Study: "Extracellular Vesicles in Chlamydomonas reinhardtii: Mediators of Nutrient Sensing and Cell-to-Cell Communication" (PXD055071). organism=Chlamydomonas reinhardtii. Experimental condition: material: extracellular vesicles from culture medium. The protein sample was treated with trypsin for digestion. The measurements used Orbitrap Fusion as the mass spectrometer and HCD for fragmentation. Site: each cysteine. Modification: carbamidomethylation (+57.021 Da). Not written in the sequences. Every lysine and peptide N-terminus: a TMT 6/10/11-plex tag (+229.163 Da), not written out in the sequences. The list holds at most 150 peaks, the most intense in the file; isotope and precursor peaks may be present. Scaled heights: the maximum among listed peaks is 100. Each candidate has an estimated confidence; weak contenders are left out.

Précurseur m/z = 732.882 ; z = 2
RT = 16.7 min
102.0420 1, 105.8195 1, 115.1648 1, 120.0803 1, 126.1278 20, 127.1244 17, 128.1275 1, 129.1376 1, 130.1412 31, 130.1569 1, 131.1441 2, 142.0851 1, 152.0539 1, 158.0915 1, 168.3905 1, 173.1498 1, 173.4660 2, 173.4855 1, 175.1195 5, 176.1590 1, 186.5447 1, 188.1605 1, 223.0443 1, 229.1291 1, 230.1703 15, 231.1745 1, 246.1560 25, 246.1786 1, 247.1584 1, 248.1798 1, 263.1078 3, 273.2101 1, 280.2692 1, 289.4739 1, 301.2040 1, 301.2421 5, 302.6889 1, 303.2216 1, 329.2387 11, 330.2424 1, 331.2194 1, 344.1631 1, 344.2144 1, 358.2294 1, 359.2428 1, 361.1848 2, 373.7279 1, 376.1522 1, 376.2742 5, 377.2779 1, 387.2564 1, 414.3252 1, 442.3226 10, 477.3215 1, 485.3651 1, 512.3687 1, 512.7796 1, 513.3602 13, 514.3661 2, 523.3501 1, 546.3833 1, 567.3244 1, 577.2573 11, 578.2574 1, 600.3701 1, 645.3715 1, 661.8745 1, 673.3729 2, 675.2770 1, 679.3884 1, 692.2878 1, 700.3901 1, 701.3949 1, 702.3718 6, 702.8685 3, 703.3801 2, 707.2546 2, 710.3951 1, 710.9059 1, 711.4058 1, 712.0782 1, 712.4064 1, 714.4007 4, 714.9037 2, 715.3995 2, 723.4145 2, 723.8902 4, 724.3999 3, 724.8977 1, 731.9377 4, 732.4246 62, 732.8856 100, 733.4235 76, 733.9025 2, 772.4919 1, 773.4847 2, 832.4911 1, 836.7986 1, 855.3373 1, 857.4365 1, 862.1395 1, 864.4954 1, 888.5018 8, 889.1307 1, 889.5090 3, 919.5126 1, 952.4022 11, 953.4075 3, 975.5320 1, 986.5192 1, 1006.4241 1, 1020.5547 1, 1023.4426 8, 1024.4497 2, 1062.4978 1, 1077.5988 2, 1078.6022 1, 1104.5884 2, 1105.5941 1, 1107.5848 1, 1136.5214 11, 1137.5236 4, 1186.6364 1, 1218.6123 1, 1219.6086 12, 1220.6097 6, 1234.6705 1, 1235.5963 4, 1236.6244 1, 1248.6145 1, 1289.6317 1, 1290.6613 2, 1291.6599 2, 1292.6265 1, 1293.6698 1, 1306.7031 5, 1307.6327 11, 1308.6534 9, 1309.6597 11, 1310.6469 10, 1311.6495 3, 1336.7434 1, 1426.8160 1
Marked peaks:
ion	m/z
tag reporter	126.1278
tag reporter	127.1244
tag reporter	128.1275
tag reporter	129.1376
tag reporter	130.1412
tag reporter	131.1441
y_1-NH3	158.0915
y_1	175.1195
y_2-NH3	229.1291
tag ion	230.1703
tag ion iso1	231.1745
y_2	246.1560
y_2 iso1	247.1584
a_1	301.2421
b_1	329.2387
b_1 iso1	330.2424
y_3-NH3	344.1631
y_3	361.1848
internal-PYD	376.1522
a_2	414.3252
b_2	442.3226
a_3	485.3651
b_3	513.3602
b_3 iso1	514.3661
y_5	577.2573
y_5 iso1	578.2574
y_6	692.2878
internal-PYDSED	707.2546
precursor^2+	732.8856
b_5	773.4847
y_7	855.3373
b_6	888.5018
b_6 iso1	889.5090
y_8	952.4022
y_8 iso1	953.4075
b_7	975.5320
y_9-NH3	1006.4241
y_9	1023.4426
y_9 iso1	1024.4497
b_8	1104.5884
b_8 iso1	1105.5941
y_10	1136.5214
y_10 iso1	1137.5236
b_9	1219.6086
b_9 iso1	1220.6097
b_10	1290.6613
b_10 iso1	1291.6599
Shortlist:
1) VLAPYDSEDAR, probability 99%
Mods: only the fixed ones; Formula: C61[13C]4H102N15[15N]O22; Theoretical neutral mass: 1463.7459 Da; Bond coverage: 10 of 10; Protein: Pyruvate dehydrogenase E1 component subunit beta (CHLRE_16g677026v5, A8JBC6); Position in protein: 171-181; Measured neutral mass: 1463.749 Da; Residues whose order the peaks leave open: none